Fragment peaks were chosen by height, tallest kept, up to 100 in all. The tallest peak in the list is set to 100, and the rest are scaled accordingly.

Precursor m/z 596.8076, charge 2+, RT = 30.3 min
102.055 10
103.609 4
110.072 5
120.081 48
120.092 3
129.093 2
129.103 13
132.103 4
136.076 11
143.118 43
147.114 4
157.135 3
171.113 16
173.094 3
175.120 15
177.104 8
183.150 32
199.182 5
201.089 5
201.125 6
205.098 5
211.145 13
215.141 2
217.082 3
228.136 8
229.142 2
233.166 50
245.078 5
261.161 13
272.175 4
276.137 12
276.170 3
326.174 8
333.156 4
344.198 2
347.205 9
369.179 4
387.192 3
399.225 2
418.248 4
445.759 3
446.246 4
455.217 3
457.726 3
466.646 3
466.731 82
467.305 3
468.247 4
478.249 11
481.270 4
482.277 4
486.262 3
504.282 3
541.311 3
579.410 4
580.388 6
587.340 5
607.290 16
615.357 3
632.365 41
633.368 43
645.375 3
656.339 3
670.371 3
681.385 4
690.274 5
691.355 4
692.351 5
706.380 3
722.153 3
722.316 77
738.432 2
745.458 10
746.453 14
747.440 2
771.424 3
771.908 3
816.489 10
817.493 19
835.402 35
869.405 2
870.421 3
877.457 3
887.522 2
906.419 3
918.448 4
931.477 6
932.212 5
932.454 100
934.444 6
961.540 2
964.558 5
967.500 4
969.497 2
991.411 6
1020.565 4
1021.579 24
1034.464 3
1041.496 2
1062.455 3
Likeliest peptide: FIPLDEMATR, 99%
Modifications: none; Molecular formula: C53H85N13O16S; Monoisotopic mass: 1191.5958 Da; Matched intensity: 52%; Bonds covered: 8 of 9; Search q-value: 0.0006; Protein: non-specific serine/threonine protein kinase (SAMN02745219_00459, A0A1M6BP58); Protein positions: 280-289; Stretches of unproven order: F1-I2
Labelled peaks: 175.120 -> y1+ +R, 276.170 -> y2+ +T, 347.205 -> y3+ +A, 478.249 -> y4+ +M, 607.290 -> y5+ +E, 722.316 -> y6+ +D, 835.402 -> y7+ +L, 932.454 -> y8+ +P, 466.731 -> y8++, 261.161 -> b2+ +FI, 457.726 -> y8-H2O++, 233.166 -> a2+, 173.094 -> internal AT, 183.150 -> internal IP-CO, 211.145 -> internal IP, 217.082 -> internal DE-CO, 245.078 -> internal DE, 326.174 -> internal PLD, 455.217 -> internal PLDE, 102.055 -> immonium E, 120.081 -> immonium F

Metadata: Species: Desulfofundulus sp. TPOSR. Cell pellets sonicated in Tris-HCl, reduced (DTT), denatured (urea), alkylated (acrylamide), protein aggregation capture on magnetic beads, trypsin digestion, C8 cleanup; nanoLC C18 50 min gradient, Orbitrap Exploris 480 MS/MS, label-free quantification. Digested with trypsin. Note that the data were acquired on Orbitrap Exploris 480 with HCD fragmentation.